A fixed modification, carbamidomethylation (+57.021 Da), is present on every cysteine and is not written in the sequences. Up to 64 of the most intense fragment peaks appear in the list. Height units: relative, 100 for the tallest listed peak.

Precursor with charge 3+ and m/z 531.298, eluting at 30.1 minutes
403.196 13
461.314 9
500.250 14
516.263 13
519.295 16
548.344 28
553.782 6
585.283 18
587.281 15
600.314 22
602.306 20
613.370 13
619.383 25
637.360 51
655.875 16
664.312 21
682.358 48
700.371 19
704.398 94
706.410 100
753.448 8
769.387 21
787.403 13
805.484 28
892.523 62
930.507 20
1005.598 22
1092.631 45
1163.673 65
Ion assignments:
461.314  y4
500.250  b5
548.344  y5
587.281  b6
619.383  y6
655.875  y13^2
682.358  b7-H2O
700.371  b7
704.398  y14^2
706.410  y7
769.387  b8-H2O
787.403  b8
805.484  y8
892.523  y9
1005.598  y10
1092.631  y11
1163.673  y12
Possible identities:
1. SPPFASLSVSASSVKK: very high, 98%
Modified residues: none | Molecular formula: C71H118N18O23 | Calculated mass: 1590.8617 Da | Bond coverage: 11 of 15 | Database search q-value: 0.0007 | Protein match: Reactive Intermediate Deaminase A, chloroplastic (RIDA, Q94JQ4) | Residues: 49-64 | Organism: Arabidopsis thaliana | Residues whose order the peaks leave open: S1-P2, S13-K16

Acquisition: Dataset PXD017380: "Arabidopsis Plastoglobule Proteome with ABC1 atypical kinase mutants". organism=Arabidopsis thaliana. Recorded for this sample: strain: Col-0; time: 2.5 weeks growth; medium: soil, 16 hour photoperiod. The protein sample was treated with trypsin for digestion. The spectra were recorded on Q Exactive.